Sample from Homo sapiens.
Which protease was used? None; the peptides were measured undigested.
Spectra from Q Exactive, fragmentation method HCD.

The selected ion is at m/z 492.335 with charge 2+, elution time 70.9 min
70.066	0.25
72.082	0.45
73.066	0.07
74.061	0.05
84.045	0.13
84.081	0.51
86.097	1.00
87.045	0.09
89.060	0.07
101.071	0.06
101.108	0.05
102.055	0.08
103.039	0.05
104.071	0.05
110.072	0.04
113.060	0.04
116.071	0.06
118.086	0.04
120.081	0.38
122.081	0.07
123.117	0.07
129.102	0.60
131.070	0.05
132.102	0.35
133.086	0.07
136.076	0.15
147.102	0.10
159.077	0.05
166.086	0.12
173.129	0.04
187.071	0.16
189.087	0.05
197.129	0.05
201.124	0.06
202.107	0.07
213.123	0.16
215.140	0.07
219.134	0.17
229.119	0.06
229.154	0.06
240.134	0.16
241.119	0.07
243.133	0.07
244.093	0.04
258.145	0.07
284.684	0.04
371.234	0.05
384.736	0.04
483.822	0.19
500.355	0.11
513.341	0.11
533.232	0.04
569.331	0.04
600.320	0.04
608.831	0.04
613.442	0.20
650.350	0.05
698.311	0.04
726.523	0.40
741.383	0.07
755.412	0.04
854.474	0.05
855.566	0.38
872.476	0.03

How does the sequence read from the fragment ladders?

Neutral mass 982.655 Da (precursor m/z 492.335, 2+).

y series read C-terminus first; origin at water plus a proton (19.018):
y1 132.102: +113.084 = L/I
y(n) 500.355: +368.253 = a stretch that the mass alone does not identify
y(n) 613.442: +113.087 = L/I
y(n) 726.523: +113.081 = L/I
y(n) 855.566: +129.043 = E
Whole peptide (MH+) minus the last y ion: 128.10 = K

Combined: KELL[gap 368.253]L. These steps give only the mass of each gap. Mass does not tell L from I, so L stands for either.

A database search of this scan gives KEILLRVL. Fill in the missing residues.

LRV accounts for the 368.253 gap (calc. 368.254).
The whole peptide comes to 982.654 Da, against 982.655 measured.

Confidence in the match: highly likely, 90%
Close rivals: KEIVRILL, less likely, 5%
Interpreted peaks (first sequence): 132.102 = y1, 500.355 = y4, 613.442 = y5, 726.523 = y6, 855.566 = y7, 258.145 = b2, 240.134 = b2-18, 241.119 = b2-17, 101.108 = a1, 483.822 = p-17^2, 215.140 = internal EI-28, 243.133 = internal EI, 72.082 = immonium V, 84.045 = immonium E-18, 84.081 = immonium K-17, 86.097 = immonium L/I, 102.055 = immonium E